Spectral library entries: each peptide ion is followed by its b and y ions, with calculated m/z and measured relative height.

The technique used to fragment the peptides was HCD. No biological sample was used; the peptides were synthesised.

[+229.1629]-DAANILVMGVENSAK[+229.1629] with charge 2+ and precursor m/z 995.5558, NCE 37
- (601.314, 999) b4
- (376.276, 889) y1
- (714.398, 759) b5
- (827.482, 719) b6
- (926.551, 430) b7
- (933.520, 380) y7
- (1064.561, 380) y8
- (345.197, 330) b1
- (487.271, 330) b3
- (1163.629, 280) y9
- (416.234, 260) b2
- (648.388, 250) y4
- (777.430, 210) y5
- (1276.713, 210) y10
- (447.313, 190) y2
- (534.345, 190) y3
- (1057.591, 130) b8
- (1114.613, 100) b9
- (876.499, 90) y6
- (1213.681, 50) b10
- (1503.840, 40) y12
- (1614.836, 40) b14
- (1342.724, 30) b11
- (1574.877, 20) y13

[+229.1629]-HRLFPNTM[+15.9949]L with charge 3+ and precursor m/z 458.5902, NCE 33
- (497.793, 999) b6^2
- (548.317, 869) b7^2
- (392.245, 500) b4^2
- (621.834, 200) b8^2
- (132.102, 160) y1
- (262.169, 70) b2^2
- (440.771, 70) b5^2
- (279.137, 60) y2
- (318.711, 30) b3^2
- (783.483, 30) b4
- (367.229, 20) b1
- (994.578, 20) b6
- (1095.626, 10) b7

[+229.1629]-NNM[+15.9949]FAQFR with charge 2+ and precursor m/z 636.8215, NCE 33
- (175.119, 999) y1
- (344.213, 470) b1
- (458.256, 270) b2
- (668.352, 220) y5
- (752.360, 190) b4
- (322.187, 180) y2
- (823.397, 170) b5
- (951.456, 150) b6
- (521.283, 140) y4
- (450.246, 90) y3
- (1098.524, 50) b7
- (815.387, 40) y6
- (929.430, 40) y7

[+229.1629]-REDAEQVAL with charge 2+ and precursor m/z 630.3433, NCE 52
- (630.341, 999) b3
- (415.714, 805) b5^2
- (830.421, 644) b5
- (132.102, 548) y1
- (386.271, 322) b1
- (351.193, 290) b4^2
- (701.378, 290) b4
- (479.743, 258) b6^2
- (203.139, 193) y2
- (958.479, 161) b6
- (515.314, 129) b2